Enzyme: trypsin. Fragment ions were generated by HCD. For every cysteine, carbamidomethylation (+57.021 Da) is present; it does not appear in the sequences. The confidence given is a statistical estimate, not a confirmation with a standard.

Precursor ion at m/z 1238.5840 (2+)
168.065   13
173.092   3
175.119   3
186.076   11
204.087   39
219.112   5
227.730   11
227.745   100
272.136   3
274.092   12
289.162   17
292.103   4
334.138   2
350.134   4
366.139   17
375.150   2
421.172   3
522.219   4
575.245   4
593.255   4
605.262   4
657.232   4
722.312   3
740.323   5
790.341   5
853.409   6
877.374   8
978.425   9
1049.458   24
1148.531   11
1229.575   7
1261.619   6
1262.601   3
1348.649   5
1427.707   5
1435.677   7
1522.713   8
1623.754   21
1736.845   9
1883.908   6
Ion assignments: 173.092 b2 | 175.119 y1 | 219.112 int. FA | 272.136 y2-NH3 | 289.162 y2 | 334.138 int. DFA | 350.134 int. SDF | 375.150 b4 | 421.172 int. SDFA | 522.219 b5 | 575.245 b6-H2O | 593.255 b6 | 605.262 y5 | 722.312 b7-H2O | 740.323 b7 | 790.341 y7 | 853.409 b8 | 877.374 y8 | 978.425 y9 | 1049.458 y10 | 1148.531 y11 | 1229.575 precursor-H2O^2 | 1261.619 y12 | 1348.649 y13 | 1427.707 b14 | 1435.677 y14 | 1522.713 y15 | 1623.754 y16 | 1736.845 y17 | 1883.908 y18
Candidates:
1) ATSDFAFITSSSLVATSGQSNDNR: 99%
Precursor mass error: +0.8 ppm
Bond coverage: 18 of 23
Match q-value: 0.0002
Observed mass: 2475.153 Da